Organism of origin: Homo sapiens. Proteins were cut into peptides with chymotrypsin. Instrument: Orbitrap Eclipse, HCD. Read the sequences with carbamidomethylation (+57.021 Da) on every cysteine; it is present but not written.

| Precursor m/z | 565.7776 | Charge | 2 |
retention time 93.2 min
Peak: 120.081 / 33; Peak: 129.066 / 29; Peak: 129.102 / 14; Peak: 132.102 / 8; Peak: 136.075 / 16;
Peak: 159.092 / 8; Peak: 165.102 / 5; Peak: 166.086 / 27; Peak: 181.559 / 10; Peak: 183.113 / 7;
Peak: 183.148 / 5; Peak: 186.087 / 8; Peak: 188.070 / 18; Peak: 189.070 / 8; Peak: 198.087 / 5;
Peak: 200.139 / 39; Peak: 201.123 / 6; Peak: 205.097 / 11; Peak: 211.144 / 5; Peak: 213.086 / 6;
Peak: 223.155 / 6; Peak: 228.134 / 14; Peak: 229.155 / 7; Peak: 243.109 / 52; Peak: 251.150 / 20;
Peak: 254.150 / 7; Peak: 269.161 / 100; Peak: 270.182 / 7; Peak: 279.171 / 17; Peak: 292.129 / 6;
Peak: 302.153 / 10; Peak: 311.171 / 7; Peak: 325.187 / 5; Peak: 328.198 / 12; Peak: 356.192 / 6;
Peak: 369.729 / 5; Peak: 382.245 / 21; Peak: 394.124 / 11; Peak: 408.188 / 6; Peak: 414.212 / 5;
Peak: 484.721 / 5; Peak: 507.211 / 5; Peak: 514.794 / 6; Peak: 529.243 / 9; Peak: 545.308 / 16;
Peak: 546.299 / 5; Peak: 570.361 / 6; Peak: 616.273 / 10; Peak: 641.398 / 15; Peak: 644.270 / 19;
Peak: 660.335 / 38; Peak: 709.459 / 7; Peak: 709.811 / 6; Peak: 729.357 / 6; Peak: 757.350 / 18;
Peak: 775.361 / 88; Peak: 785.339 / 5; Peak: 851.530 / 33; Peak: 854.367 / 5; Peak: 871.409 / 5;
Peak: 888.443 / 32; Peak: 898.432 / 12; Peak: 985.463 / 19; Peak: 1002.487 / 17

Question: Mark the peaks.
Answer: y1 +L = 132.102, y2 +H = 269.161, y3 +L = 382.245, y4 +Y = 545.308, y5 +D = 660.335, y6 +D = 775.361, y7 +L = 888.443, y8 +N = 1002.487, b2 +GA = 129.066, b3 +N = 243.109, b4 +L = 356.192, y2-H2O = 251.150, y6-H2O = 757.350, y8-NH3 = 985.463, a4 = 328.198, int AN = 186.087, int NL-CO = 200.139, int NL = 228.134, int DDY = 394.124, int YLH = 414.212, int LDDY = 507.211, int DYLH = 529.243, imm. Y = 136.075

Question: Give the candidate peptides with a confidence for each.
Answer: GANLDDYLHL [secure]

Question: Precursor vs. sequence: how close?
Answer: That is an error of +0.2 ppm, since the calculated m/z is 565.7775.

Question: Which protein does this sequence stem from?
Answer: Serine/threonine-protein kinase mTOR (MTOR, P42345), residues 1104 to 1113.

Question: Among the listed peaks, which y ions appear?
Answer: y1, y2, y3, y4, y5, y6, y7 and y8.

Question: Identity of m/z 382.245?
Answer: Assignment for m/z 382.245: y3, i.e. the last 3 residues (LHL), charge 1+.